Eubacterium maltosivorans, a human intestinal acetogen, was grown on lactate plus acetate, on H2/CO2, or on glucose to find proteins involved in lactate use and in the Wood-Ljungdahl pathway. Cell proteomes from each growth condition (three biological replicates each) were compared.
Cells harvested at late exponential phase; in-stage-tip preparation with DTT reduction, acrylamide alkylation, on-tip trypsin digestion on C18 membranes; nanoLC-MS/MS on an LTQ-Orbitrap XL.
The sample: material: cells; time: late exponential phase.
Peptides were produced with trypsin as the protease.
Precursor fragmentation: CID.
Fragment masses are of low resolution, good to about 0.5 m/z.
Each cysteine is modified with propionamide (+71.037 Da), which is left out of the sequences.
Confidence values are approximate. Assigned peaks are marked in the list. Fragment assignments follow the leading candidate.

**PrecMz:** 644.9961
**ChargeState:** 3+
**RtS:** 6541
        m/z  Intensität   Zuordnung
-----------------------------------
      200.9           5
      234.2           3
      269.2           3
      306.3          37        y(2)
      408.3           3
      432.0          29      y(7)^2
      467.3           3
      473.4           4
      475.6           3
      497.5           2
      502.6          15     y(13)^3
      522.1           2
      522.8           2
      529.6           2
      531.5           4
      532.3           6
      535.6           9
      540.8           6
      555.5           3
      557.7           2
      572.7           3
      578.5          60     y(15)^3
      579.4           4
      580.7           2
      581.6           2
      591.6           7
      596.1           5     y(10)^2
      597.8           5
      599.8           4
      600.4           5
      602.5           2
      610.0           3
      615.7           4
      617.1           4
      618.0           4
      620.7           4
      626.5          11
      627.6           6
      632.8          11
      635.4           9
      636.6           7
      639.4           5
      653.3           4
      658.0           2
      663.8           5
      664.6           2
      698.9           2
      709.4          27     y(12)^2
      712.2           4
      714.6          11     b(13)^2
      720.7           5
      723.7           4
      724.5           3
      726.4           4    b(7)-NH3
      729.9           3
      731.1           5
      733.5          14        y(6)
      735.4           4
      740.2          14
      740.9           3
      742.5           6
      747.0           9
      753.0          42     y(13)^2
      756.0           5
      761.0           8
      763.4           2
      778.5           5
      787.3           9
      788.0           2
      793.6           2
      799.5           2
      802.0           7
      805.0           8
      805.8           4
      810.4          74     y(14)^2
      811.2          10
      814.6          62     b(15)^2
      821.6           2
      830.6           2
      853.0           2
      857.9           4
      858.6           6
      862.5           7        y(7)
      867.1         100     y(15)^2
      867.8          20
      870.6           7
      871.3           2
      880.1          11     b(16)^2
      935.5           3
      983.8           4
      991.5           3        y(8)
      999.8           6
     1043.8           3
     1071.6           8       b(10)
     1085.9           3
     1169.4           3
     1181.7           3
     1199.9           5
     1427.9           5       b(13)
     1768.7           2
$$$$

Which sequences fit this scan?
SILDSINKAEERAAEMR
Reliability: almost certain
Also possible: none

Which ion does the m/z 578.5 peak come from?
At m/z 578.5: y(15)^3, corresponding to the last 15 residues (LDSINKAEERAAEMR), charge 3+.